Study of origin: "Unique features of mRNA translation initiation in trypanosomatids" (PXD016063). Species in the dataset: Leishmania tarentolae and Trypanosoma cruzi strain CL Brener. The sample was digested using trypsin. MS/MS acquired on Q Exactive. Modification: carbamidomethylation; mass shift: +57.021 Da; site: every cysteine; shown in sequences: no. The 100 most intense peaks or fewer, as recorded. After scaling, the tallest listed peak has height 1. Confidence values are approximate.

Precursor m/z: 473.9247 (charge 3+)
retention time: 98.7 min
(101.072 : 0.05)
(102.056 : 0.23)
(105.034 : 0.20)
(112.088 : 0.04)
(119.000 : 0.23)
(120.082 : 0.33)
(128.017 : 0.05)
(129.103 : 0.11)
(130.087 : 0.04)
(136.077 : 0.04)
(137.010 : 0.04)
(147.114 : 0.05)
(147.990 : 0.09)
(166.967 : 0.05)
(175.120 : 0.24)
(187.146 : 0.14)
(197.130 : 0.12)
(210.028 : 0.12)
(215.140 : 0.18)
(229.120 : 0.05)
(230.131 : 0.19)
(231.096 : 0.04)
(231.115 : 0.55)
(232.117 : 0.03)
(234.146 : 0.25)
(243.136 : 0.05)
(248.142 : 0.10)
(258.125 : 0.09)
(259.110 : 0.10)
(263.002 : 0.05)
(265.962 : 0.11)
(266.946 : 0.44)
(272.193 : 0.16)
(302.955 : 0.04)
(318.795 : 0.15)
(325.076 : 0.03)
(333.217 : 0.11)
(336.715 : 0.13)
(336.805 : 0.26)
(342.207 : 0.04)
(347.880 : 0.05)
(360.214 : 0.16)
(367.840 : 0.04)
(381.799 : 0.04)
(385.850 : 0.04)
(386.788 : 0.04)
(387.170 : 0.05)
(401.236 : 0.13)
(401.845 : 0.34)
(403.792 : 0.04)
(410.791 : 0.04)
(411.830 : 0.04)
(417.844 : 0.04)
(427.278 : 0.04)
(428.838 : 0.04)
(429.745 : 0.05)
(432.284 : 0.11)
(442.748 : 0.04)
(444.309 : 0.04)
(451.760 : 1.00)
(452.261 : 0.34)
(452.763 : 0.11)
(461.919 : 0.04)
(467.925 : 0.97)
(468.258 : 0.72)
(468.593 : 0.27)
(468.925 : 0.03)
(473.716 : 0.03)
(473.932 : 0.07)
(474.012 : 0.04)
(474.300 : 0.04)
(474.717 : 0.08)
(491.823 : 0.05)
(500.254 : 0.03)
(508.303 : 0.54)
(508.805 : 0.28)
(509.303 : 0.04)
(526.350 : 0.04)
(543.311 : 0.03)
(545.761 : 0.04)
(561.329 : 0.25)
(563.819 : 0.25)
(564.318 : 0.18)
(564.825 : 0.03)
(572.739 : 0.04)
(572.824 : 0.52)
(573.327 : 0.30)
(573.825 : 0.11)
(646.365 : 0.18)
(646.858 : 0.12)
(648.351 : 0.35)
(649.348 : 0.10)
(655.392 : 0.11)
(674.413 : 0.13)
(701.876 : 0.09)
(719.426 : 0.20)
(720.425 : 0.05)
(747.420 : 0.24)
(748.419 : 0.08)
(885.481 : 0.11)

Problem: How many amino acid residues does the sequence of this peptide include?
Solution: Its length is 11 residues.

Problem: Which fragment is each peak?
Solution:
451.760  y7 2+
467.925  p-H2O 3+
468.258  p-H2O 3+ iso1
508.303  y8 2+
572.824  y9 2+
452.261  y7 2+ iso1
120.082  imm F
573.327  y9 2+ iso1
508.805  y8 2+ iso1
468.593  p-H2O 3+ iso2
563.819  y9-H2O 2+
175.120  y1
102.056  imm E
564.318  y9-H2O 2+ iso1
646.365  y10 2+
272.193  y4 2+
401.236  y6 2+
336.715  y5 2+
655.392  y5-NH3
573.825  y9 2+ iso2
452.763  y7 2+ iso2
885.481  y7-NH3
248.142  a2
259.110  b2-NH3
258.125  b2-H2O
473.932  p 3+
229.120  int. EV
243.136  int. EI
101.072  a1
387.170  b3-H2O
342.207  int. EVL
526.350  y4-NH3
509.303  y8 2+ iso2
427.278  y3-NH3
112.088  imm R-NH3
444.309  y3
468.925  p-H2O 3+ iso3
500.254  b4-H2O

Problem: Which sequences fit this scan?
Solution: QFEITEEVLRR, secure, 99%
Likely also present: TIRYNVLEVVSK, charge 3, m/z 474.28; its peaks: y1 147.114, b2 215.140, y2 234.146, y3 333.217, y4 432.284, y5 561.329, b5 648.351, y6 674.413, b6 747.420